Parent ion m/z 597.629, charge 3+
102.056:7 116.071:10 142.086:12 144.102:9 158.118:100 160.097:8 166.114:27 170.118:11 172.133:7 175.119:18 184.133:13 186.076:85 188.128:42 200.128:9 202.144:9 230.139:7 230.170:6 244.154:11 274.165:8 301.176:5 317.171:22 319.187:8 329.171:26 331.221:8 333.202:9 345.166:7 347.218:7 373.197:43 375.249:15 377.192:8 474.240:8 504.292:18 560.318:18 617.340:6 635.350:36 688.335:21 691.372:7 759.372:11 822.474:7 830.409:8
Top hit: (tmt)-DEVDAAESTPTDRR (confidence 0.99)
PTMs: a TMT 6/10/11-plex tag on the N-terminus; Calculated mass: 1789.8645 Da; Backbone bonds with an ion: 7 of 13; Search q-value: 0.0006; Source protein: Band 4.1-like protein 3 (Epb41l3, Q9WV92); Organism: Mus musculus; Order not shown by the fragments: D1-E2, V3-D4, E7-S8, T9-D12
Fragment annotation: immonium E = 102.056, y2 2+ = 166.114, y1 = 175.119, cleaved tag = 230.170, y2 = 331.221, y6 2+ = 373.197, b2 = 474.240, b4 = 688.335, b5 = 759.372, b6 = 830.409

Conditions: Species: Mus musculus. Experimental condition: strain: C57BL/6 background; material: tibialis anterior muscle; health: mixed: healthy and Duchenne muscular dystrophy models; time: 80 weeks of age; multiplexed genotypes: wild type, mdx, mdx52 (3 mice each); fraction: IEF fraction 18. Digestion of the proteins employed trypsin. Instrument used: Q Exactive. Fragmentation used: HCD.